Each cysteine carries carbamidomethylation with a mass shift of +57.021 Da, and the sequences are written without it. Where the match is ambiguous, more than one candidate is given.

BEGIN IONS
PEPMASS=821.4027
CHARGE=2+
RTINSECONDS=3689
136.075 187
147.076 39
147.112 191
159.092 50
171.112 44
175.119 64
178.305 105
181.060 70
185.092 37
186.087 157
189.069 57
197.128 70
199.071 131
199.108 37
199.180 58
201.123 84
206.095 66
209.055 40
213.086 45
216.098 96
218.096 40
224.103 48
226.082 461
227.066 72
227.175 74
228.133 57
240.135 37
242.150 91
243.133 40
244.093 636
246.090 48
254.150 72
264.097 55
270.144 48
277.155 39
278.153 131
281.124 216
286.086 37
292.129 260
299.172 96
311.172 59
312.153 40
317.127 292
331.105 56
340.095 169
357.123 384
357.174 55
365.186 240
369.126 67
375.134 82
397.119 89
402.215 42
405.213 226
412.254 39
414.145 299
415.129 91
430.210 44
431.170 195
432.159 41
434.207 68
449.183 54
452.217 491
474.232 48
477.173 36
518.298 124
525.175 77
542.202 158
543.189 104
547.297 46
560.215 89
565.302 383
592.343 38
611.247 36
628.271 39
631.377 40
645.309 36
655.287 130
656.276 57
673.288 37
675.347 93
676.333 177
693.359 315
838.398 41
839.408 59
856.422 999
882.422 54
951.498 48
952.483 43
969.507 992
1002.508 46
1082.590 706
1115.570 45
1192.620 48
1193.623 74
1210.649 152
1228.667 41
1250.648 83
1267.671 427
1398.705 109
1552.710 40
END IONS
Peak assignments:
147.11 y1
278.15 y2
365.19 y3
452.22 y4
565.30 y5
693.36 y6
856.42 y7
969.51 y8
1082.59 y9
1210.65 y10
1267.67 y11
1398.71 y12
244.09 b2
375.13 b3
432.16 b4
560.22 b5
434.21 y4-H2O
675.35 y6-H2O
676.33 y6-NH3
951.50 y8-H2O
952.48 y8-NH3
1193.62 y10-NH3
1250.65 y11-NH3
226.08 b2-H2O
227.07 b2-NH3
357.12 b3-H2O
414.15 b4-H2O
415.13 b4-NH3
542.20 b5-H2O
543.19 b5-NH3
655.29 b6-H2O
656.28 b6-NH3
216.10 a2
186.09 int(GQ)
189.07 int(MG)
199.18 int(II-CO)
201.12 int(LS)
218.10 int(NM-CO)
227.18 int(II)
242.15 int(QI)
246.09 int(NM)
277.16 int(IY)
292.13 int(YQ)
299.17 int(GQI)
317.13 int(MGQ)
405.21 int(IYQ)
412.25 int(GQII)
430.21 int(MGQI)
431.17 int(NMGQ)
518.30 int(QIIY)
136.08 immonium Y
Assignment: ENMGQIIYQLSSMK
Probability correct: 0.99
Modified residues: none
Elemental formula: C70H116N18O23S2
Intensity explained: 79%
Bonds covered: 12 of 13
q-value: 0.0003
Observed mass: 1640.791 Da
Order not shown by the fragments: E1-N2

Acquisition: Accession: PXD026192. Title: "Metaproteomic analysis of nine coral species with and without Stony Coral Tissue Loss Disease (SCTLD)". Sample conditions: organism: Dichocoenia stokesii; material: coral nubbin (tissue with skeleton). Protein digestion was performed with trypsin. Instrument used: Orbitrap Fusion Lumos.